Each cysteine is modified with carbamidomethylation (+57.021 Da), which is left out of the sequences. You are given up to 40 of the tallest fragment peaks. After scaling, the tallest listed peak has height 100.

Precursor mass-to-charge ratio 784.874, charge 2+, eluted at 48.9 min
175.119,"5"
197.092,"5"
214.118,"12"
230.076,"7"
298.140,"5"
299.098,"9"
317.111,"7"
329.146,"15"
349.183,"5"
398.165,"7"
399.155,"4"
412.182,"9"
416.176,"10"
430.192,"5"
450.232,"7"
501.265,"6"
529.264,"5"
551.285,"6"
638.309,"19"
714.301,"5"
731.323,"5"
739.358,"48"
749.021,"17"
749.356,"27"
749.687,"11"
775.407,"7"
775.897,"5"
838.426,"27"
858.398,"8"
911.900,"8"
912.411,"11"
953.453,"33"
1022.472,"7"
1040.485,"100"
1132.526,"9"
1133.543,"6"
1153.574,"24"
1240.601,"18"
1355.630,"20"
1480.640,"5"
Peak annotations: 175.119 (y1), 349.183 (y3), 450.232 (y4), 638.309 (y6), 739.358 (y7), 838.426 (y8), 953.453 (y9), 1040.485 (y10), 1153.574 (y11), 1240.601 (y12), 1355.630 (y13), 214.118 (b2), 329.146 (b3), 416.176 (b4), 529.264 (b5), 731.323 (b7), 1022.472 (y10-H2O), 197.092 (b2-NH3), 398.165 (b4-H2O), 399.155 (b4-NH3), 714.301 (b7-NH3), 501.265 (a5), 230.076 (internal-ND), 299.098 (internal-NDS-H2O), 317.111 (internal-NDS), 430.192 (internal-NDSL)
Matches: {"VNDSLSDVTSTTSSR": "firm, 99%"}
PTMs: none
Chemical formula: C61H105N19O29
Matched intensity: 76%
Bond coverage: 11 of 14
Source protein: Zinc finger CCCH-type antiviral protein 1 (ZC3HAV1, Q7Z2W4)
Residues: 489-503
Neutral mass: 1567.733 Da
Order not fixed by the main ion series: V1-N2, S10-T11

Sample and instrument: Source organism: Homo sapiens. Sample conditions: strain: NB4; material: cells; medium: RPMI-1640; method: label-free nanoLC-MS/MS, Q Exactive, Top10 HCD. These are HCD spectra.